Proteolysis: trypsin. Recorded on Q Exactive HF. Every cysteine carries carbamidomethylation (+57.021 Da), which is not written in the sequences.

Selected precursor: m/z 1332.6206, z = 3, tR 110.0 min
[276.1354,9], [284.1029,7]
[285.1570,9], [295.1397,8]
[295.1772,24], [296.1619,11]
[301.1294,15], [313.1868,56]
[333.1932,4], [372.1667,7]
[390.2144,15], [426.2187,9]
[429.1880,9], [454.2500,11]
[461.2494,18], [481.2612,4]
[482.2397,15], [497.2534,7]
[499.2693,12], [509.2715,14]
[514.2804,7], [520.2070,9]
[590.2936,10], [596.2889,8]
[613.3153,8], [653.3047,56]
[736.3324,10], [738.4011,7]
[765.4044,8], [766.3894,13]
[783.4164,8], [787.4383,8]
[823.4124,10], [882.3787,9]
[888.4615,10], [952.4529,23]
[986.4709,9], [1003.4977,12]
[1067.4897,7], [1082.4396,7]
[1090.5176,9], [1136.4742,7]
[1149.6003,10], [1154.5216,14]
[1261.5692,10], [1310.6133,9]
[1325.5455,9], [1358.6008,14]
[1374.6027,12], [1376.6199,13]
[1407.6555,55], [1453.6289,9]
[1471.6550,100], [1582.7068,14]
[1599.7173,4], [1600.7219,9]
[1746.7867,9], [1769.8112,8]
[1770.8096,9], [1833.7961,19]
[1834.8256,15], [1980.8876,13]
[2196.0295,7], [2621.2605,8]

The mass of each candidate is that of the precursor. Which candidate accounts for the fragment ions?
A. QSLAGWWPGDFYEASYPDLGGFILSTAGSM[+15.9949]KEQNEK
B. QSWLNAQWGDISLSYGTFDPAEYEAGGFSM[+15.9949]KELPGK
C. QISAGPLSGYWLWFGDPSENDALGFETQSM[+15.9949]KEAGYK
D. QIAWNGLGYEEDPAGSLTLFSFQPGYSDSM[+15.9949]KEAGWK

Answer: D, QIAWNGLGYEEDPAGSLTLFSFQPGYSDSM[+15.9949]KEAGWK. Count of matched b and y ions: 0 for A, 0 for B, 0 for C and 22 for D.

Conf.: almost certain
Assignments: 276.1354 is internal FQ, 285.1570 is internal NGL, 295.1772 is b3-H2O+, 296.1619 is b3-NH3+, 301.1294 is internal WN, 313.1868 is b3+, 333.1932 is y2+, 372.1667 is internal AWN, 390.2144 is y3+, 429.1880 is internal AWNG, 461.2494 is y4+, 481.2612 is b4-H2O+, 482.2397 is b4-NH3+, 499.2693 is b4+, 520.2070 is internal PGYSD, 590.2936 is y5+, 596.2889 is b5-NH3+, 613.3153 is b5+, 653.3047 is b6-NH3+, 736.3324 is y13++, 765.4044 is b7-H2O+, 766.3894 is b7-NH3+, 783.4164 is b7+, 823.4124 is b8-NH3+, 888.4615 is y8-CH4SO+, 952.4529 is y8+, 986.4709 is b9-NH3+, 1003.4977 is b9+, 1067.4897 is y9+, 1090.5176 is y10-CH4SO+, 1154.5216 is y10+, 1261.5692 is b11+, 1310.6133 is y24++, 1358.6008 is b12-H2O+, 1374.6027 is y12+, 1376.6199 is b12+, 1407.6555 is y13-CH4SO+, 1453.6289 is y13-H2O+, 1471.6550 is y13+, 1582.7068 is y14-NH3+, 1599.7173 is y14+, 1746.7867 is y15+, 1769.8112 is y16-CH4SO+, 1770.8096 is y16-CH4SO+ 13C, 1833.7961 is y16+, 1980.8876 is y17+